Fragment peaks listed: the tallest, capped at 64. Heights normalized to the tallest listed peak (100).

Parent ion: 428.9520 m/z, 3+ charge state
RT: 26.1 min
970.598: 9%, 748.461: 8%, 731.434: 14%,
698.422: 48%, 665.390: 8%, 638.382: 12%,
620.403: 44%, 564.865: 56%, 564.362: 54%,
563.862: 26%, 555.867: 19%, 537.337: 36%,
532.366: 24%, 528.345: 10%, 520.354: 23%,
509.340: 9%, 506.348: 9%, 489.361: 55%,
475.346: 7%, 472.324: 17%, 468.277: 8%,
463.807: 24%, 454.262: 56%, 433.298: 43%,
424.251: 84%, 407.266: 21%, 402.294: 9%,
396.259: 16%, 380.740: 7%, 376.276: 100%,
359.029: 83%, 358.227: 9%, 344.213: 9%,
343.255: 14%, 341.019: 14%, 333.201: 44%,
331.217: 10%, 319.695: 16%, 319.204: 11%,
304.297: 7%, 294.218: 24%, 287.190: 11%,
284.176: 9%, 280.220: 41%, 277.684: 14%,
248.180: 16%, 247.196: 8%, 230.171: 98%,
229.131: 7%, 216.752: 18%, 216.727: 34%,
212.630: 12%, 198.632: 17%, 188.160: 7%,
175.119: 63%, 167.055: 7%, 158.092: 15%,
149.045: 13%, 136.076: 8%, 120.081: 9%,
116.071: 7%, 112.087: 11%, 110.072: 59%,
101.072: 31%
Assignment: (tmt)-K(tmt)PEILAR
Confidence: moderate, 70%
Close rivals: (tmt)-K(tmt)PELLAR [very low, 25%]
Neutral mass: 1283.834 Da
Fragment matches, taking the likeliest candidate: 112.087 (imm R-NH3) | 158.092 (y1-NH3) | 175.119 (y1) | 229.131 (y2-NH3) | 230.171 (cleaved tag) | 294.218 (b1^2) | 407.266 (b3^2) | 463.807 (b4^2) | 472.324 (y4) | 520.354 (b5^2) | 555.867 (b6^2) | 698.422 (y6)

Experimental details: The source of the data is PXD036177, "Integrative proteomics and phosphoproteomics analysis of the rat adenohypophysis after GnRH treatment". Derived from Rattus norvegicus. The sample: material: adenohypophysis; multiplexed conditions: negative control and GnRH (gonadorelin) treated. enzyme=trypsin. Acquisition: HCD on Q Exactive HF.